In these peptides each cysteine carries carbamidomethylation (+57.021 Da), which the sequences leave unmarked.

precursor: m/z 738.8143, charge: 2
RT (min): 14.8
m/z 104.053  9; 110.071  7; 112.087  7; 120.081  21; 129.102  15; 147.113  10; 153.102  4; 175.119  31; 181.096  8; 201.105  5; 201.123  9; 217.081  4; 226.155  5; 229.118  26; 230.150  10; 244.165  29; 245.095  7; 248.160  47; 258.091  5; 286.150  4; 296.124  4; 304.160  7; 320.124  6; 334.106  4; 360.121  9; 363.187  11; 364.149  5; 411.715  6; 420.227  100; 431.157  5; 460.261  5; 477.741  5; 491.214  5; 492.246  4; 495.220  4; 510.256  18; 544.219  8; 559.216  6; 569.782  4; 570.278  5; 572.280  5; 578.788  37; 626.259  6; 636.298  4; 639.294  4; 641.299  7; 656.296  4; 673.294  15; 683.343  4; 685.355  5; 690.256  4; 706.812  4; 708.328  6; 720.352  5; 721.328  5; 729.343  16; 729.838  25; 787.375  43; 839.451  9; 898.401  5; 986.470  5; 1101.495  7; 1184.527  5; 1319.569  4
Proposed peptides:
#1 MPM(ox)DAQPCTGQPK: 0.70
#2 M(ox)PMDAQPCTGQPK: 0.30
Protein: Protein AMBP (AMBP, B5XD04)
Species: Salmo salar
Measured neutral mass: 1475.614 Da
Peak annotations under the best match:
147.11 → y1+ +K
244.17 → y2+ +P
787.38 → y7+
986.47 → y9+ +AQ
1101.50 → y10+ +D
673.29 → y12++ +PM(ox)
690.26 → b6+
129.10 → y1-H2O+
226.16 → y2-H2O+
898.40 → y8-NH3+
1184.53 → y11-CH4SO+
641.30 → y12-CH4SO++
626.26 → b6-CH4SO+
201.11 → a2+
706.81 → precursor-CH4SO++
104.05 → immonium M

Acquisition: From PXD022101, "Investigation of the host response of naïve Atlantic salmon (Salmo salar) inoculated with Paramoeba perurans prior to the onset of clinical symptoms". The sample analysed here came from Salmo salar. Sample details: material: blood serum. Peptides were generated by digestion with trypsin. For these measurements the instrument was Q Exactive and fragmentation was done by HCD.